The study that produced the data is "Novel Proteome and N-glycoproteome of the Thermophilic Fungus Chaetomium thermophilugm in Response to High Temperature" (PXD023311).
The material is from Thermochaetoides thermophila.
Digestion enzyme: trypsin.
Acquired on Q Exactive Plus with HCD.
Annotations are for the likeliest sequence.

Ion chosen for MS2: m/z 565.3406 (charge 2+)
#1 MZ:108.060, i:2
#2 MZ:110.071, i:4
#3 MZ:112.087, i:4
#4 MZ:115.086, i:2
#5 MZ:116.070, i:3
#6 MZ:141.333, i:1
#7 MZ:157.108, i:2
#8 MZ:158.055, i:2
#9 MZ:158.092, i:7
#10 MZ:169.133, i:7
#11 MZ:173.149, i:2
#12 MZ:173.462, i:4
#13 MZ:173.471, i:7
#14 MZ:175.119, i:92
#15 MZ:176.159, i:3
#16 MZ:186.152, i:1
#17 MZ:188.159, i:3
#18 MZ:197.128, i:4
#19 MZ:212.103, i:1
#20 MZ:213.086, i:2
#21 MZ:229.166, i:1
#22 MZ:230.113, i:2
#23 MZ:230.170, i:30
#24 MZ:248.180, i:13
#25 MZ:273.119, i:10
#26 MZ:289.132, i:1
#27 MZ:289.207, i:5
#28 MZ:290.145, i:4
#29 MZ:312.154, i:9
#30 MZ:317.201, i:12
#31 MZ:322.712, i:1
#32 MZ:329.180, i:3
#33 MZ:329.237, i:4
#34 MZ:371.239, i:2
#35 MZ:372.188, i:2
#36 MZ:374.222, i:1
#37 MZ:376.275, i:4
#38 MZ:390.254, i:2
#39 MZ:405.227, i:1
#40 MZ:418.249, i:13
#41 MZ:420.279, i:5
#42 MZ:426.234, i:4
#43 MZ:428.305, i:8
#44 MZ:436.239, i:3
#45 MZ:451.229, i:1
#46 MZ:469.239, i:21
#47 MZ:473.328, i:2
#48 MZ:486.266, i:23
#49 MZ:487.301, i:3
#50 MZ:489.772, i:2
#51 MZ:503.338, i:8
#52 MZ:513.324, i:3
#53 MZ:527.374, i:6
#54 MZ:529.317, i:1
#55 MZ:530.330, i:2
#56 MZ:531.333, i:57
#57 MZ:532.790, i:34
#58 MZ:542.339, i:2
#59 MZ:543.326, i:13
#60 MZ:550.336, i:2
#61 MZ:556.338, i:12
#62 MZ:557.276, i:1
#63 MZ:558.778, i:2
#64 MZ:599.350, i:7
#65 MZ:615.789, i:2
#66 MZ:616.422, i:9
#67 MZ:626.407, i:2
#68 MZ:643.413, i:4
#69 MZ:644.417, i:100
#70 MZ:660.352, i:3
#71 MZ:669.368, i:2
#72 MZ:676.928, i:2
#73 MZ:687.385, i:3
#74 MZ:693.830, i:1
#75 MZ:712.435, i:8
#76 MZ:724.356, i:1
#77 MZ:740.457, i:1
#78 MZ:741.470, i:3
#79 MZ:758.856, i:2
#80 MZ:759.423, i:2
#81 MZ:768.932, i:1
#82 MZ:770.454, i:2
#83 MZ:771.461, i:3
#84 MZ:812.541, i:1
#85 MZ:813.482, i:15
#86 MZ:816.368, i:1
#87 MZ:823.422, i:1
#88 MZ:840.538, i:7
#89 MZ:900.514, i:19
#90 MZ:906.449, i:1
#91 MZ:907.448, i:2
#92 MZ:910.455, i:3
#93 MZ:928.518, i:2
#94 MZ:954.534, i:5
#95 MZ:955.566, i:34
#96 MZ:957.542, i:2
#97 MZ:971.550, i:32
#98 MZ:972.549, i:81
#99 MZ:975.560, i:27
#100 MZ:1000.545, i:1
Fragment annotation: 175.119 = y1 +R, 290.145 = y2 +D, 486.266 = y4 +PV, 599.350 = y5 +I, 712.435 = y6 +L, 813.482 = y7 +T, 317.201 = b1 +(tmt)-S, 418.249 = b2 +T, 531.333 = b3 +L, 644.417 = b4 +I, 741.470 = b5 +P, 840.538 = b6 +V, 955.566 = b7 +D, 157.108 = y1-H2O, 158.092 = y1-NH3, 273.119 = y2-NH3, 372.188 = y3-NH3, 469.239 = y4-NH3, 513.324 = b3-H2O, 626.407 = b4-H2O, 289.207 = a1, 390.254 = a2, 503.338 = a3, 616.422 = a4, 812.541 = a6, 556.338 = precursor-H2O^2, 169.133 = internal PV-CO, 197.128 = internal PV, 312.154 = internal PVD, 112.087 = immonium R-NH3, 230.170 = intact tag
Top candidate: (tmt)-STLIPVDR
Match confidence: 0.99
Competing matches: none
Modified residues: a TMT 6/10/11-plex tag on the N-terminus; Precursor error: -3.5 ppm; Intensity explained: 58%; Bonds covered: 7 of 7; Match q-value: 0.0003; Precursor neutral mass: 1128.667 Da; Order not shown by the fragments: none